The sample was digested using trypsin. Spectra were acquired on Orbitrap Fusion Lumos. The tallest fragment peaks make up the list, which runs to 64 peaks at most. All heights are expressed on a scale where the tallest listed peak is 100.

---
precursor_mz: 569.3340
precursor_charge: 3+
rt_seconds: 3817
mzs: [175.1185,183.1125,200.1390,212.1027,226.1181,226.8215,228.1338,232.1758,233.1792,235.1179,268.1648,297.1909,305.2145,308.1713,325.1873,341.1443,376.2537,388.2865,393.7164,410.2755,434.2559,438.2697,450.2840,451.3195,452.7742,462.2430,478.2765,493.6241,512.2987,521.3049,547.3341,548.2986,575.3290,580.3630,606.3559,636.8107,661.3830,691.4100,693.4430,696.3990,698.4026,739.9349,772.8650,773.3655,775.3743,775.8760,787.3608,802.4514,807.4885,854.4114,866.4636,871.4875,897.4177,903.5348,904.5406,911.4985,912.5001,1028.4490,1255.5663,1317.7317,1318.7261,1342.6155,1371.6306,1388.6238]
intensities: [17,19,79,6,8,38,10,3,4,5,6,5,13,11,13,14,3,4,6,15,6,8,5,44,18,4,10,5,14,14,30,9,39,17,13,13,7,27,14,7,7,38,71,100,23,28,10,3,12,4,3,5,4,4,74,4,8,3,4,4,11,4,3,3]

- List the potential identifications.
  NLPGIGLHPNLEK[+304.2071]
Estimated probability: 99%
Also possible: none in contention

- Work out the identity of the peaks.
  200.1390: a_2
228.1338: b_2
268.1648: internal-LPG
297.1909: a_3
305.2145: tag ion
308.1713: internal-GLH
325.1873: b_3
438.2697: internal-PGIGL
451.3195: y_1
452.7742: y_5++
462.2430: internal-LHPN
493.6241: y_11+++
512.2987: y_6-H2O++
521.3049: y_6++
575.3290: internal-PGIGLH
580.3630: y_2
606.3559: y_8++
691.4100: y_10++
693.4430: y_3
739.9349: y_11++
802.4514: b_8
807.4885: y_4
904.5406: y_5